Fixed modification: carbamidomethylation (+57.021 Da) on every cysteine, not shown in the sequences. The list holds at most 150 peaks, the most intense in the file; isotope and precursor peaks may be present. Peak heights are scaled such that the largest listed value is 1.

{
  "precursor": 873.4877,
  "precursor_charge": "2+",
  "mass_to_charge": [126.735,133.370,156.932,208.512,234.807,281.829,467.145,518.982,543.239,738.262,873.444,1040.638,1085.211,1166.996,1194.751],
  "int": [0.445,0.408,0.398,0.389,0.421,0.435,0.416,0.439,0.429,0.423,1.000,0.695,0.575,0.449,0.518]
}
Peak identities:
y10 1040.64
Best match: VTVEYNPALISIAEVK (60%)
Neutral mass: 1744.961 Da

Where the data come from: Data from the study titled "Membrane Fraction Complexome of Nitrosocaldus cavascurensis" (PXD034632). Organism: Candidatus Nitrosocaldus cavascurensis. Recorded for this sample: material: cell membrane fraction; medium: freshwater medium with 1 mM ammonium chloride and 1 mM pyruvate; setting: bioreactor batch culture at 68 °C, pH 7.0; extract: n-dodecyl-beta-D-maltoside solubilized membrane proteins, blue-native PAGE gel bands. The digesting enzyme was trypsin. The peptides were measured on Q Exactive HF. The software merged each recognised isotope cluster into one peak at charge 1.